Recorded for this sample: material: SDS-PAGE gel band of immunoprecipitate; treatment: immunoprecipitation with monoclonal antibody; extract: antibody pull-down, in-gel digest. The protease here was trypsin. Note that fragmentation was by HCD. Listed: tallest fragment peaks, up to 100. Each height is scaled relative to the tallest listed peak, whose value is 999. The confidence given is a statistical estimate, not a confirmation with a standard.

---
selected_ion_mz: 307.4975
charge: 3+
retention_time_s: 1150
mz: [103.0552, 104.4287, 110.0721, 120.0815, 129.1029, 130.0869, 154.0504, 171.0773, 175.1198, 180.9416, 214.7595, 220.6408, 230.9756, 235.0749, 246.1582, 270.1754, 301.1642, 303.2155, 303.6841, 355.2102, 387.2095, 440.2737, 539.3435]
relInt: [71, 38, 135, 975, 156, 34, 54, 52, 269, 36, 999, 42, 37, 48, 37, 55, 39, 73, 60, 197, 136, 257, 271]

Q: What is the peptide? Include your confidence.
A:
1. FSM(+15.99)VHKR [high]

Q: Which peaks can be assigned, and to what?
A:
- 110.0721: H immonium
- 120.0815: F immonium
- 175.1198: y1
- 220.6408: y3^2
- 235.0749: int(SM(+15.99))
- 270.1754: y4^2
- 303.2155: y2
- 355.2102: y6-CH4SO^2
- 387.2095: y6^2
- 440.2737: y3
- 539.3435: y4

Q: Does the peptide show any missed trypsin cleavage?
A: 1, located after K6.

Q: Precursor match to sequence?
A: Error in ppm: +0.9 (calculated m/z 307.4972).